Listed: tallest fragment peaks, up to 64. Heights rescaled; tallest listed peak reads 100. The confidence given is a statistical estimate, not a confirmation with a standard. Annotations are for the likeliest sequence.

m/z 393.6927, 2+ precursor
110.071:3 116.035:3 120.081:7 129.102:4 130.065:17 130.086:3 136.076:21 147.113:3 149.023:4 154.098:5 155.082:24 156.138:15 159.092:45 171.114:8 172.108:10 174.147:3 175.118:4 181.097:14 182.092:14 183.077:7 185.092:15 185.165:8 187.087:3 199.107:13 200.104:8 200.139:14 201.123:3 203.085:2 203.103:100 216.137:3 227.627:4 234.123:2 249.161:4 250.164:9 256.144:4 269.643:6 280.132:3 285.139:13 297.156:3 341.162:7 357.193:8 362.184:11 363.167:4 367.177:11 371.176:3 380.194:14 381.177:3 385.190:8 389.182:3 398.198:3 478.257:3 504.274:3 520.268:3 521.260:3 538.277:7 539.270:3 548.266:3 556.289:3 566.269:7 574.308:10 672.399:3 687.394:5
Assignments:
203.103: y2
389.182: y3
200.104: b2
297.156: b3
185.092: y2-H2O
182.092: b2-H2O
183.077: b2-NH3
280.132: b3-NH3
380.194: b4-H2O
381.177: b4-NH3
566.269: b5-H2O
172.108: a2
171.114: internal-PT-CO
181.097: internal-PT-H2O
199.107: internal-PT
367.177: internal-PTW-H2O
385.190: internal-PTW
159.092: imm W
Best hit: QAPTWPS
Confidence: 0.85
Elemental formula: C36H51N9O11; Precursor error: +0.1 ppm; Intensity explained: 51%; Cleavages seen: 4 of 6; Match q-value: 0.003; From protein: Loricrin (LORICRIN, P23490); Protein positions: 305-311; Measured neutral mass: 785.371 Da; Termini: one end was not made by the enzyme; Stretches of unproven order: Q1-A2, P6-S7

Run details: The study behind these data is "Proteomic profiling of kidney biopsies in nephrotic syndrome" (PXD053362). Sample organism: Homo sapiens. The sample was digested using trypsin. Spectra were recorded on Orbitrap Exploris 480 using HCD fragmentation.